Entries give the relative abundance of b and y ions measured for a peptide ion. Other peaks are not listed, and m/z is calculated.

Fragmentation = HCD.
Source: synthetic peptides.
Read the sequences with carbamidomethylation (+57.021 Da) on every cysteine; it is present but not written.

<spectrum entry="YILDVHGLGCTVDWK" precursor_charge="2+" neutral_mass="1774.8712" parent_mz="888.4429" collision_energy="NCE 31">
<peakList>
  <pt mz="147.11" intensity="31.5" ann="y1"/>
  <pt mz="277.15" intensity="42.7" ann="b2"/>
  <pt mz="333.19" intensity="100.0" ann="y2"/>
  <pt mz="448.22" intensity="11.4" ann="y3"/>
  <pt mz="505.27" intensity="32.3" ann="b4"/>
  <pt mz="586.78" intensity="18.9" ann="y10(2+)"/>
  <pt mz="604.33" intensity="18.6" ann="b5"/>
  <pt mz="636.31" intensity="9.0" ann="y11(2+)"/>
  <pt mz="741.39" intensity="27.3" ann="b6"/>
  <pt mz="750.37" intensity="30.2" ann="y13(2+)"/>
  <pt mz="798.41" intensity="28.6" ann="b7"/>
  <pt mz="865.39" intensity="25.1" ann="y7"/>
  <pt mz="911.50" intensity="11.7" ann="b8"/>
  <pt mz="1035.49" intensity="59.1" ann="y9"/>
  <pt mz="1172.55" intensity="57.8" ann="y10"/>
  <pt mz="1443.69" intensity="36.4" ann="b13"/>
</peakList>
</spectrum>

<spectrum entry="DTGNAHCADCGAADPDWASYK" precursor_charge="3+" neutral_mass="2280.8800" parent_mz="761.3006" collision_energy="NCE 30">
<peakList>
  <pt mz="147.11" intensity="12.3" ann="y1"/>
  <pt mz="217.08" intensity="11.8" ann="b2"/>
  <pt mz="310.18" intensity="7.0" ann="y2"/>
  <pt mz="397.21" intensity="13.5" ann="y3"/>
  <pt mz="433.71" intensity="36.0" ann="y7(2+)"/>
  <pt mz="468.25" intensity="13.9" ann="y4"/>
  <pt mz="471.67" intensity="5.0" ann="b9(2+)"/>
  <pt mz="580.20" intensity="17.8" ann="b11(2+)"/>
  <pt mz="596.24" intensity="8.8" ann="b6"/>
  <pt mz="615.72" intensity="7.7" ann="b12(2+)"/>
  <pt mz="654.32" intensity="21.6" ann="y5"/>
  <pt mz="756.27" intensity="5.3" ann="b7"/>
  <pt mz="769.35" intensity="9.8" ann="y6"/>
  <pt mz="827.31" intensity="10.8" ann="b8"/>
  <pt mz="866.40" intensity="100.0" ann="y7"/>
  <pt mz="942.34" intensity="16.3" ann="b9"/>
  <pt mz="943.35" intensity="9.1" ann="b18(2+)"/>
  <pt mz="981.43" intensity="34.7" ann="y8"/>
  <pt mz="1033.41" intensity="5.2" ann="y19(2+)"/>
  <pt mz="1052.47" intensity="30.9" ann="y9"/>
  <pt mz="1123.51" intensity="6.2" ann="y10"/>
  <pt mz="1159.39" intensity="10.4" ann="b11"/>
  <pt mz="1180.53" intensity="10.8" ann="y11"/>
  <pt mz="1230.43" intensity="8.2" ann="b12"/>
  <pt mz="1416.49" intensity="3.9" ann="b14"/>
</peakList>
</spectrum>

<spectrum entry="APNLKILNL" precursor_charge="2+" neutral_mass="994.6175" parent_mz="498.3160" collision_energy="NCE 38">
<peakList>
  <pt mz="132.10" intensity="100.0" ann="y1"/>
  <pt mz="169.10" intensity="79.2" ann="b2"/>
  <pt mz="246.14" intensity="92.3" ann="y2"/>
  <pt mz="262.66" intensity="1.3" ann="b5(2+)"/>
  <pt mz="283.14" intensity="70.4" ann="b3"/>
  <pt mz="319.21" intensity="3.2" ann="b6(2+)"/>
  <pt mz="359.23" intensity="14.9" ann="y3"/>
  <pt mz="396.22" intensity="85.3" ann="b4"/>
  <pt mz="462.80" intensity="29.9" ann="y8(2+)"/>
  <pt mz="472.31" intensity="5.3" ann="y4"/>
  <pt mz="524.32" intensity="47.3" ann="b5"/>
  <pt mz="600.41" intensity="47.7" ann="y5"/>
  <pt mz="637.40" intensity="64.1" ann="b6"/>
  <pt mz="713.49" intensity="28.5" ann="y6"/>
  <pt mz="750.49" intensity="26.9" ann="b7"/>
  <pt mz="827.53" intensity="29.9" ann="y7"/>
  <pt mz="864.53" intensity="5.0" ann="b8"/>
  <pt mz="924.59" intensity="2.1" ann="y8"/>
</peakList>
</spectrum>

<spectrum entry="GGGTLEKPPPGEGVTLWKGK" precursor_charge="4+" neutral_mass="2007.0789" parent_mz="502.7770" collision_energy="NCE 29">
<peakList>
  <pt mz="115.05" intensity="12.7" ann="b2"/>
  <pt mz="147.11" intensity="37.2" ann="y1"/>
  <pt mz="172.07" intensity="9.1" ann="b3"/>
  <pt mz="204.13" intensity="21.6" ann="y2"/>
  <pt mz="259.66" intensity="4.2" ann="y4(2+)"/>
  <pt mz="273.12" intensity="18.1" ann="b4"/>
  <pt mz="316.20" intensity="7.0" ann="y5(2+)"/>
  <pt mz="332.23" intensity="17.7" ann="y3"/>
  <pt mz="366.72" intensity="27.1" ann="y6(2+)"/>
  <pt mz="370.70" intensity="7.8" ann="b8(2+)"/>
  <pt mz="419.23" intensity="10.9" ann="b9(2+)"/>
  <pt mz="423.57" intensity="6.6" ann="y12(3+)"/>
  <pt mz="444.77" intensity="13.2" ann="y8(2+)"/>
  <pt mz="455.92" intensity="22.7" ann="y13(3+)"/>
  <pt mz="498.62" intensity="6.4" ann="y14(3+)"/>
  <pt mz="509.29" intensity="9.3" ann="y9(2+)"/>
  <pt mz="515.25" intensity="7.2" ann="b6"/>
  <pt mz="518.31" intensity="49.0" ann="y4"/>
  <pt mz="537.80" intensity="22.4" ann="y10(2+)"/>
  <pt mz="541.63" intensity="10.1" ann="y15(3+)"/>
  <pt mz="579.33" intensity="33.7" ann="y16(3+)"/>
  <pt mz="586.33" intensity="77.9" ann="y11(2+)"/>
  <pt mz="589.30" intensity="6.5" ann="b13(2+)"/>
  <pt mz="631.39" intensity="22.7" ann="y5"/>
  <pt mz="634.85" intensity="51.6" ann="y12(2+)"/>
  <pt mz="643.34" intensity="8.3" ann="b7"/>
  <pt mz="683.38" intensity="100.0" ann="y13(2+)"/>
  <pt mz="732.44" intensity="49.3" ann="y6"/>
  <pt mz="747.43" intensity="11.4" ann="y14(2+)"/>
  <pt mz="811.95" intensity="7.5" ann="y15(2+)"/>
  <pt mz="837.45" intensity="4.8" ann="b9"/>
  <pt mz="888.53" intensity="10.2" ann="y8"/>
  <pt mz="1017.57" intensity="5.7" ann="y9"/>
</peakList>
</spectrum>

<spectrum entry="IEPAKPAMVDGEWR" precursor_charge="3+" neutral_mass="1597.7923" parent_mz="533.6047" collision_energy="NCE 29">
<peakList>
  <pt mz="175.12" intensity="3.7" ann="y1"/>
  <pt mz="243.13" intensity="51.6" ann="b2"/>
  <pt mz="331.65" intensity="1.7" ann="y5(2+)"/>
  <pt mz="361.20" intensity="16.7" ann="y2"/>
  <pt mz="381.18" intensity="2.4" ann="y6(2+)"/>
  <pt mz="490.24" intensity="1.6" ann="y3"/>
  <pt mz="530.75" intensity="11.9" ann="y9(2+)"/>
  <pt mz="547.26" intensity="24.8" ann="y4"/>
  <pt mz="594.80" intensity="30.5" ann="y10(2+)"/>
  <pt mz="630.31" intensity="6.8" ann="y11(2+)"/>
  <pt mz="662.29" intensity="34.6" ann="y5"/>
  <pt mz="678.84" intensity="96.6" ann="y12(2+)"/>
  <pt mz="743.36" intensity="4.9" ann="y13(2+)"/>
  <pt mz="761.36" intensity="14.1" ann="y6"/>
  <pt mz="838.45" intensity="2.2" ann="b8"/>
  <pt mz="892.40" intensity="6.9" ann="y7"/>
  <pt mz="963.44" intensity="5.3" ann="y8"/>
  <pt mz="1060.49" intensity="100.0" ann="y9"/>
  <pt mz="1188.58" intensity="1.5" ann="y10"/>
  <pt mz="1259.62" intensity="1.3" ann="y11"/>
</peakList>
</spectrum>

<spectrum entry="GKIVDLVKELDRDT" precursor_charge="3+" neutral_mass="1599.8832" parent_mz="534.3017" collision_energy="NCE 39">
<peakList>
  <pt mz="120.07" intensity="3.2" ann="y1"/>
  <pt mz="186.12" intensity="100.0" ann="b2"/>
  <pt mz="235.09" intensity="1.8" ann="y2"/>
  <pt mz="257.16" intensity="0.4" ann="b5(2+)"/>
  <pt mz="299.21" intensity="27.8" ann="b3"/>
  <pt mz="391.19" intensity="37.5" ann="y3"/>
  <pt mz="398.28" intensity="8.1" ann="b4"/>
  <pt mz="438.72" intensity="23.9" ann="y7(2+)"/>
  <pt mz="488.26" intensity="6.3" ann="y8(2+)"/>
  <pt mz="506.22" intensity="16.8" ann="y4"/>
  <pt mz="513.30" intensity="11.0" ann="b5"/>
  <pt mz="544.80" intensity="5.2" ann="y9(2+)"/>
  <pt mz="602.31" intensity="11.2" ann="y10(2+)"/>
  <pt mz="619.30" intensity="37.0" ann="y5"/>
  <pt mz="626.39" intensity="5.6" ann="b6"/>
  <pt mz="651.85" intensity="11.1" ann="y11(2+)"/>
  <pt mz="708.39" intensity="8.3" ann="y12(2+)"/>
  <pt mz="725.46" intensity="1.5" ann="b7"/>
  <pt mz="741.42" intensity="0.8" ann="b13(2+)"/>
  <pt mz="748.35" intensity="59.7" ann="y6"/>
  <pt mz="876.44" intensity="60.3" ann="y7"/>
  <pt mz="975.51" intensity="20.7" ann="y8"/>
  <pt mz="1088.59" intensity="6.2" ann="y9"/>
  <pt mz="1203.62" intensity="15.1" ann="y10"/>
  <pt mz="1302.69" intensity="1.8" ann="y11"/>
</peakList>
</spectrum>

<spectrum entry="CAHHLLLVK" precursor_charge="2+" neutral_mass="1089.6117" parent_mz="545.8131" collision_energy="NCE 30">
<peakList>
  <pt mz="147.11" intensity="100.0" ann="y1"/>
  <pt mz="246.18" intensity="25.1" ann="y2"/>
  <pt mz="310.14" intensity="6.1" ann="b5(2+)"/>
  <pt mz="359.27" intensity="4.9" ann="y3"/>
  <pt mz="366.68" intensity="21.3" ann="b6(2+)"/>
  <pt mz="369.13" intensity="19.4" ann="b3"/>
  <pt mz="423.23" intensity="26.7" ann="b7(2+)"/>
  <pt mz="430.28" intensity="57.2" ann="y7(2+)"/>
  <pt mz="472.35" intensity="6.3" ann="y4"/>
  <pt mz="585.43" intensity="17.1" ann="y5"/>
  <pt mz="619.28" intensity="23.0" ann="b5"/>
  <pt mz="722.49" intensity="24.7" ann="y6"/>
  <pt mz="732.36" intensity="69.5" ann="b6"/>
  <pt mz="845.45" intensity="68.4" ann="b7"/>
  <pt mz="859.55" intensity="15.6" ann="y7"/>
  <pt mz="944.51" intensity="17.6" ann="b8"/>
</peakList>
</spectrum>

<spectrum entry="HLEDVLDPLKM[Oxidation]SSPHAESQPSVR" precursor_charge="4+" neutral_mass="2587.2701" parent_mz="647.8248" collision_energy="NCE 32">
<peakList>
  <pt mz="175.12" intensity="14.9" ann="y1"/>
  <pt mz="251.15" intensity="69.1" ann="b2"/>
  <pt mz="354.19" intensity="2.4" ann="b6(2+)"/>
  <pt mz="380.19" intensity="6.4" ann="b3"/>
  <pt mz="458.27" intensity="33.7" ann="y4"/>
  <pt mz="460.23" intensity="3.7" ann="b8(2+)"/>
  <pt mz="495.22" intensity="20.3" ann="b4"/>
  <pt mz="505.75" intensity="5.8" ann="y9(2+)"/>
  <pt mz="519.59" intensity="10.8" ann="y14(3+)"/>
  <pt mz="554.28" intensity="16.7" ann="y10(2+)"/>
  <pt mz="557.28" intensity="4.0" ann="y15(3+)"/>
  <pt mz="572.62" intensity="14.1" ann="b15(3+)"/>
  <pt mz="586.33" intensity="10.5" ann="y5"/>
  <pt mz="589.63" intensity="92.6" ann="y16(3+)"/>
  <pt mz="594.29" intensity="46.4" ann="b5"/>
  <pt mz="596.30" intensity="5.8" ann="b16(3+)"/>
  <pt mz="597.80" intensity="5.9" ann="y11(2+)"/>
  <pt mz="627.98" intensity="6.8" ann="y17(3+)"/>
  <pt mz="639.31" intensity="25.8" ann="b17(3+)"/>
  <pt mz="641.31" intensity="9.6" ann="y12(2+)"/>
  <pt mz="673.36" intensity="38.5" ann="y6"/>
  <pt mz="697.85" intensity="8.4" ann="b12(2+)"/>
  <pt mz="698.69" intensity="5.2" ann="y19(3+)"/>
  <pt mz="707.37" intensity="16.4" ann="b6"/>
  <pt mz="714.83" intensity="23.9" ann="y13(2+)"/>
  <pt mz="737.04" intensity="3.5" ann="y20(3+)"/>
  <pt mz="741.37" intensity="7.4" ann="b13(2+)"/>
  <pt mz="778.88" intensity="24.9" ann="y14(2+)"/>
  <pt mz="780.05" intensity="23.4" ann="y21(3+)"/>
  <pt mz="789.90" intensity="3.7" ann="b14(2+)"/>
  <pt mz="802.41" intensity="39.3" ann="y7"/>
  <pt mz="805.39" intensity="6.6" ann="b22(3+)"/>
  <pt mz="817.74" intensity="9.7" ann="y22(3+)"/>
  <pt mz="822.40" intensity="100.0" ann="b7"/>
  <pt mz="835.42" intensity="9.8" ann="y15(2+)"/>
  <pt mz="873.44" intensity="46.8" ann="y8"/>
  <pt mz="883.95" intensity="26.7" ann="y16(2+)"/>
  <pt mz="941.46" intensity="5.6" ann="y17(2+)"/>
  <pt mz="1010.50" intensity="8.0" ann="y9"/>
  <pt mz="1032.54" intensity="11.1" ann="b9"/>
  <pt mz="1107.55" intensity="11.0" ann="y10"/>
  <pt mz="1160.63" intensity="2.9" ann="b10"/>
  <pt mz="1281.62" intensity="3.1" ann="y12"/>
</peakList>
</spectrum>

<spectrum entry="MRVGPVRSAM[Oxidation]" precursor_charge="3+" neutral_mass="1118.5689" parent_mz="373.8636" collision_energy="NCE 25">
<peakList>
  <pt mz="166.05" intensity="31.5" ann="y1"/>
  <pt mz="194.11" intensity="1.6" ann="b3(2+)"/>
  <pt mz="222.62" intensity="2.8" ann="b4(2+)"/>
  <pt mz="237.09" intensity="3.2" ann="y2"/>
  <pt mz="271.15" intensity="18.9" ann="b5(2+)"/>
  <pt mz="288.15" intensity="7.4" ann="b2"/>
  <pt mz="324.12" intensity="1.8" ann="y3"/>
  <pt mz="338.68" intensity="13.1" ann="y6(2+)"/>
  <pt mz="387.22" intensity="3.3" ann="b3"/>
  <pt mz="398.73" intensity="25.7" ann="b7(2+)"/>
  <pt mz="442.25" intensity="18.6" ann="b8(2+)"/>
  <pt mz="444.24" intensity="49.8" ann="b4"/>
  <pt mz="477.77" intensity="100.0" ann="b9(2+)"/>
  <pt mz="480.22" intensity="37.2" ann="y4"/>
  <pt mz="494.77" intensity="14.8" ann="y9(2+)"/>
  <pt mz="579.29" intensity="22.0" ann="y5"/>
  <pt mz="676.34" intensity="6.5" ann="y6"/>
  <pt mz="733.37" intensity="2.7" ann="y7"/>
</peakList>
</spectrum>

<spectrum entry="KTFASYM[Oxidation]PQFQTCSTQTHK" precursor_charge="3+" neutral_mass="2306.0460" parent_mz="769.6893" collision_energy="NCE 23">
<peakList>
  <pt mz="147.11" intensity="7.2" ann="y1"/>
  <pt mz="481.72" intensity="11.0" ann="y8(2+)"/>
  <pt mz="535.75" intensity="10.9" ann="b9(2+)"/>
  <pt mz="609.29" intensity="9.0" ann="b10(2+)"/>
  <pt mz="619.29" intensity="9.7" ann="y10(2+)"/>
  <pt mz="673.32" intensity="9.0" ann="b11(2+)"/>
  <pt mz="698.35" intensity="7.9" ann="b6"/>
  <pt mz="723.84" intensity="10.8" ann="b12(2+)"/>
  <pt mz="731.84" intensity="69.9" ann="y12(2+)"/>
  <pt mz="845.39" intensity="59.5" ann="b7"/>
  <pt mz="861.39" intensity="24.3" ann="y7"/>
  <pt mz="962.44" intensity="45.7" ann="y8"/>
  <pt mz="1039.46" intensity="22.3" ann="y17(2+)"/>
  <pt mz="1080.98" intensity="11.2" ann="b18(2+)"/>
  <pt mz="1089.98" intensity="51.2" ann="y18(2+)"/>
  <pt mz="1090.49" intensity="100.0" ann="y9"/>
  <pt mz="1237.56" intensity="12.3" ann="y10"/>
</peakList>
</spectrum>

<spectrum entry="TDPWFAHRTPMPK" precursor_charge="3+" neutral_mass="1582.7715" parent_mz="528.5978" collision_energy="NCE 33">
<peakList>
  <pt mz="147.11" intensity="26.3" ann="y1"/>
  <pt mz="217.08" intensity="28.2" ann="b2"/>
  <pt mz="244.17" intensity="65.3" ann="y2"/>
  <pt mz="433.74" intensity="2.8" ann="y7(2+)"/>
  <pt mz="469.26" intensity="12.5" ann="y8(2+)"/>
  <pt mz="472.26" intensity="4.2" ann="y4"/>
  <pt mz="542.79" intensity="62.2" ann="y9(2+)"/>
  <pt mz="573.31" intensity="2.6" ann="y5"/>
  <pt mz="635.83" intensity="60.7" ann="y10(2+)"/>
  <pt mz="684.36" intensity="100.0" ann="y11(2+)"/>
  <pt mz="729.41" intensity="7.9" ann="y6"/>
  <pt mz="741.87" intensity="6.8" ann="y12(2+)"/>
  <pt mz="866.47" intensity="12.5" ann="y7"/>
  <pt mz="937.50" intensity="17.7" ann="y8"/>
  <pt mz="1084.57" intensity="17.1" ann="y9"/>
</peakList>
</spectrum>